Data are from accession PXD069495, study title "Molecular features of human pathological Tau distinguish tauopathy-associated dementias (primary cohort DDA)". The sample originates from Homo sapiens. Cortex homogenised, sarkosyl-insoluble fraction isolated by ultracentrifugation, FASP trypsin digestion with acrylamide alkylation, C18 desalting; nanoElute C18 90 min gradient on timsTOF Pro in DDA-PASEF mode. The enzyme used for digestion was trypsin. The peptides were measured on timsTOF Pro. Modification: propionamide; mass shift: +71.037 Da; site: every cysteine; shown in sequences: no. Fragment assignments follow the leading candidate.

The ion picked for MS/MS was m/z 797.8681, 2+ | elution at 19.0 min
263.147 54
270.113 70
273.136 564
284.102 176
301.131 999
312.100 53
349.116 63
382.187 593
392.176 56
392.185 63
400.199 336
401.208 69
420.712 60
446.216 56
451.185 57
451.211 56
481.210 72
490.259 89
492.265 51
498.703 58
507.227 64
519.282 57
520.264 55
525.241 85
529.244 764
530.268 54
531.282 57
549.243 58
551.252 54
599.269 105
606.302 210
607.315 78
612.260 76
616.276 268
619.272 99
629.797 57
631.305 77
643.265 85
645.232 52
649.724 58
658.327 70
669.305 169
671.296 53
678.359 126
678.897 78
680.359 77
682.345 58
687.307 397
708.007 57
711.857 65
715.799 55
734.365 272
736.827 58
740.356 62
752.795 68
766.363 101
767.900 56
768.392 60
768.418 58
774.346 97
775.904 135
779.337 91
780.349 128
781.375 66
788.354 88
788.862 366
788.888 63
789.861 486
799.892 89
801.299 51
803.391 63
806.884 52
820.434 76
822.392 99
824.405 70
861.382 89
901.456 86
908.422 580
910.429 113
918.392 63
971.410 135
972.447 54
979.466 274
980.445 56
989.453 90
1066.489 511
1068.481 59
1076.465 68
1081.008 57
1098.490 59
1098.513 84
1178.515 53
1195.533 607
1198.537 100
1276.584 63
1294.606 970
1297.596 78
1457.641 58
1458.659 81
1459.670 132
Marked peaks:
606.302,y5
734.365,y6
908.422,y8
979.466,y9
1066.489,y10
1195.533,y11
1294.606,y12
1457.641,y13
301.131,b2
400.199,b3
529.244,b4
616.276,b5
687.307,b6
774.346,b7
861.382,b8
1076.465,b10
803.391,y7-H2O
525.241,y10-NH3^2
1178.515,y11-NH3
1276.584,y12-H2O
382.187,b3-H2O
669.305,b6-H2O
971.410,b9-H2O
273.136,a2
788.862,precursor-H2O^2
392.185,internal-YVE
Possible sequences:
- HYVESASSQSGCLR	99%
Calculated monoisotopic mass: 1593.7206 Da; Matched intensity: 60%; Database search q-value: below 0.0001; Protein's organism: Homo sapiens; Observed mass: 1593.722 Da